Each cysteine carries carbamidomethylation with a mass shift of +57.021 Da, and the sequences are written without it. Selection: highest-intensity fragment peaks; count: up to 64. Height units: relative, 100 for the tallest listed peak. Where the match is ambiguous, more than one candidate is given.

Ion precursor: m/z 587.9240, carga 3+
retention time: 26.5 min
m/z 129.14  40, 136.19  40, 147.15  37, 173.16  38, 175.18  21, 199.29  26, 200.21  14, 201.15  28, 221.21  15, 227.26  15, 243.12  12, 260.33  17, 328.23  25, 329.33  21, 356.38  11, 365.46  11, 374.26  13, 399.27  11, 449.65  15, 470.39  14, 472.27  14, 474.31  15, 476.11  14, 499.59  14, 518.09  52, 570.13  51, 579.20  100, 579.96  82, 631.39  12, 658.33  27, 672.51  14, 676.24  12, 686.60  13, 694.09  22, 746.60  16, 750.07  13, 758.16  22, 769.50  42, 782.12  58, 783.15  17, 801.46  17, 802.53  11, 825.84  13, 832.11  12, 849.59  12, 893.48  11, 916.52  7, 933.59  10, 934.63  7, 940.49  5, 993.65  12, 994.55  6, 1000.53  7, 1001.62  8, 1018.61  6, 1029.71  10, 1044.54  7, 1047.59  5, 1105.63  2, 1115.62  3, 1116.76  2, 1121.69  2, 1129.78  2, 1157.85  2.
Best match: TPEMM(ox)YTYATSAHSR - 60%; alternatively TPEM(ox)MYTYATSAHSR - 35%
The peaks do not settle the modification site.
Labelled peaks for the first candidate: 579.20 (y10²⁺), 782.12 (y13²⁺), 769.50 (b6), 136.19 (imm. Y), 658.33 (y6), 199.29 (b2), 328.23 (b3), 175.18 (y1), 470.39 (y4), 993.65 (y9), 356.38 (y7-H2O²⁺), 365.46 (y7²⁺), 399.27 (y3), 994.55 (y9 iso1)

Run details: Taxonomy: Arabidopsis thaliana. The sample: material: seedlings; time: 10 days old. The digesting enzyme was trypsin. The mass spectrometer used for acquisition was Orbitrap Fusion. Expect fragment mass errors of up to 0.5 m/z.